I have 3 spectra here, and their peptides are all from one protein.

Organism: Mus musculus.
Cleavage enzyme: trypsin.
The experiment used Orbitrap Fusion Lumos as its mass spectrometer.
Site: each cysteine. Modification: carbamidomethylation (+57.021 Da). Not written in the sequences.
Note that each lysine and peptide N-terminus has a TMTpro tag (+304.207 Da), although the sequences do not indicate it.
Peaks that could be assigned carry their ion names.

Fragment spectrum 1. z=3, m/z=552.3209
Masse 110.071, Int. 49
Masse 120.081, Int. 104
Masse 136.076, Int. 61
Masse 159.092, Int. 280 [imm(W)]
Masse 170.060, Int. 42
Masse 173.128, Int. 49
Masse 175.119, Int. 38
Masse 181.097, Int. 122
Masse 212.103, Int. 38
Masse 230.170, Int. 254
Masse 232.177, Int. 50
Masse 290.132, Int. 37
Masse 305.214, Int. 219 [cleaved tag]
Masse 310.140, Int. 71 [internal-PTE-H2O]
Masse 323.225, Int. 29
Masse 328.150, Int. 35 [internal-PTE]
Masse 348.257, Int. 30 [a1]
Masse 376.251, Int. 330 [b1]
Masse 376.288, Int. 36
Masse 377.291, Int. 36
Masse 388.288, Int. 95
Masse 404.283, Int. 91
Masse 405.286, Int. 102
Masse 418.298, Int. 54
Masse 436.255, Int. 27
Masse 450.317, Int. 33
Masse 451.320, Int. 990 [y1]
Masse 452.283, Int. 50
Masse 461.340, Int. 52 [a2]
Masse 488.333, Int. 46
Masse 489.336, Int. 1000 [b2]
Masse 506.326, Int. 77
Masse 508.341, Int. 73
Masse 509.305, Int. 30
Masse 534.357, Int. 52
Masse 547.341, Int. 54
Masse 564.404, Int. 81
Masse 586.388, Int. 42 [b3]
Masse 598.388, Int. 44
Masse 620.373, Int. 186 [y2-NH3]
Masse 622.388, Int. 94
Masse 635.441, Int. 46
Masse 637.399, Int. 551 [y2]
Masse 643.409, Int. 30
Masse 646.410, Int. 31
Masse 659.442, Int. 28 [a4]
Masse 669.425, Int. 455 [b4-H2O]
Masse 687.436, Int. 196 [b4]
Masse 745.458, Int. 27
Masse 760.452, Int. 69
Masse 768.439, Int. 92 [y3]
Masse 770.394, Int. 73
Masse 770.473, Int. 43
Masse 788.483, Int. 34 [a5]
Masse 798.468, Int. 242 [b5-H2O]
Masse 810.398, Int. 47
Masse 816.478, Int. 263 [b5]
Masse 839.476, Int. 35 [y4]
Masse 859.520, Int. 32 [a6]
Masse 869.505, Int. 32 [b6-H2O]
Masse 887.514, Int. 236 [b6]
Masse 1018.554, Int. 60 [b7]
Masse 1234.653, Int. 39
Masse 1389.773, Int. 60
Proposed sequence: ALPTEAMWK
Confidence in the match: high

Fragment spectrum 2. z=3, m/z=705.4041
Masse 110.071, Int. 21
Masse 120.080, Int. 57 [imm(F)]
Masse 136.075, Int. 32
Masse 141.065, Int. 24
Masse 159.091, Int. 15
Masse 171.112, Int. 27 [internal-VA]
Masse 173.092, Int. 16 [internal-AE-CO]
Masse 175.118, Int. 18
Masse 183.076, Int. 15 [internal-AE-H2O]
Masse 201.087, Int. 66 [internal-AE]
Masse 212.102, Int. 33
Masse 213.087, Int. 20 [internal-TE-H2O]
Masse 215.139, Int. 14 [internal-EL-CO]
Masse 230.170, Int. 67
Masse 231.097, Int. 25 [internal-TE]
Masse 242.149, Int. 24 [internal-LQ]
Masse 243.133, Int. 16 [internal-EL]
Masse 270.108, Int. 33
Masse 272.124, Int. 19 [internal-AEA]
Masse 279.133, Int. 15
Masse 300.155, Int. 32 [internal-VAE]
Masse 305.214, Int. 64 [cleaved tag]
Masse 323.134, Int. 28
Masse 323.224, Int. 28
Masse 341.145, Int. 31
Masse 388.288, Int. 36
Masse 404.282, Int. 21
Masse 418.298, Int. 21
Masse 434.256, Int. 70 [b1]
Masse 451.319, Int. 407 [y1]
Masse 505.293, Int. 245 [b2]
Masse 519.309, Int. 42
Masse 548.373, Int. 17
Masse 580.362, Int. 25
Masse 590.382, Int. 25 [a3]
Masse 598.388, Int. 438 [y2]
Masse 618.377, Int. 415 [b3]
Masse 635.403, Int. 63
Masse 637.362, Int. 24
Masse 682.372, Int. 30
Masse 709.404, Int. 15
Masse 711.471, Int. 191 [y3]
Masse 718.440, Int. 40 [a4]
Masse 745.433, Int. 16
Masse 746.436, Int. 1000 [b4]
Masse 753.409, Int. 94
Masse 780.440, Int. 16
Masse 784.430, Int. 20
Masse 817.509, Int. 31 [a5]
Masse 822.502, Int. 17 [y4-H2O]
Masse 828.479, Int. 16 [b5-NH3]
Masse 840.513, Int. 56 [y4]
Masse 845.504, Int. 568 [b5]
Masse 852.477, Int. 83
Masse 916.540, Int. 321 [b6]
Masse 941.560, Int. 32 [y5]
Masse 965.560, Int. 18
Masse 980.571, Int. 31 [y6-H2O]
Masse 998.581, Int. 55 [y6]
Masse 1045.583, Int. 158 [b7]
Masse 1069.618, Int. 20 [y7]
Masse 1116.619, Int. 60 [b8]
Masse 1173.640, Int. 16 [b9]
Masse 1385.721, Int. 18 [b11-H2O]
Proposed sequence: EALQVAEAGTELFK
Confidence in the match: high
Probably mixed in: DVYAVLQLEAEEK/3 at m/z 705.73, with b2 519.309, y2 580.362, b3 682.372, y3 709.404, b4 753.409, y4 780.440, b5 852.477, b6 965.560

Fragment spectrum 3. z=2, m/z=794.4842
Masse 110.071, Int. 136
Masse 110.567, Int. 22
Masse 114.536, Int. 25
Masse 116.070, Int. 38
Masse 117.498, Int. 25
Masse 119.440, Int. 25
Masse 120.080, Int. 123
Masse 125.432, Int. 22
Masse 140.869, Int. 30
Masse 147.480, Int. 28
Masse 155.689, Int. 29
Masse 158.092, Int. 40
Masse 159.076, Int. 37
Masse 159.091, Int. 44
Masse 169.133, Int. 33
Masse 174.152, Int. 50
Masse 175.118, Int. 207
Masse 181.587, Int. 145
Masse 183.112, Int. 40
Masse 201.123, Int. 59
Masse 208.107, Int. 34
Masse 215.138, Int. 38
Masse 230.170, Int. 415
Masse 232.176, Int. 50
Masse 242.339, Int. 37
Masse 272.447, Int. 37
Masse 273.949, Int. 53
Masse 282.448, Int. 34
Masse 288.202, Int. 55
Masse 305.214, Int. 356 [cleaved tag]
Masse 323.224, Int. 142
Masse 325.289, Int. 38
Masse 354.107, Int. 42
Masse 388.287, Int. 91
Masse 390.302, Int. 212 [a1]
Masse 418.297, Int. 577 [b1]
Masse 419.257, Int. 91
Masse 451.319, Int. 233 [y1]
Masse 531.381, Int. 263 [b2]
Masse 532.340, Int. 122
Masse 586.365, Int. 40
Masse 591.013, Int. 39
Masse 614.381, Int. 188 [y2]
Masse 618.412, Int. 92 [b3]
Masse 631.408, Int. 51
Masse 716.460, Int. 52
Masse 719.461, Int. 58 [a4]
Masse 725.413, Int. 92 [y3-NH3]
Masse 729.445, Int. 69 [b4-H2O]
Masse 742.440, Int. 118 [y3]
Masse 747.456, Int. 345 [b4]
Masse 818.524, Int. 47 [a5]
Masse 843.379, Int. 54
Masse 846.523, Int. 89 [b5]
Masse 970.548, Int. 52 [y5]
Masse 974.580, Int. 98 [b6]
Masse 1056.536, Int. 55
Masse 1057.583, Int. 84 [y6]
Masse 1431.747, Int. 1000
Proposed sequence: LLSEVQYK
Confidence in the match: high

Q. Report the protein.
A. U3 small nucleolar RNA-associated protein 6 homolog (Utp6, Q8VCY6).

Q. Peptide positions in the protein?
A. ALPTEAMWK (320-328), LLSEVQYK (367-374), EALQVAEAGTELFK (388-401).

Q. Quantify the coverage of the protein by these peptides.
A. The peptides cover 31 of the 597 residues, i.e. 5%.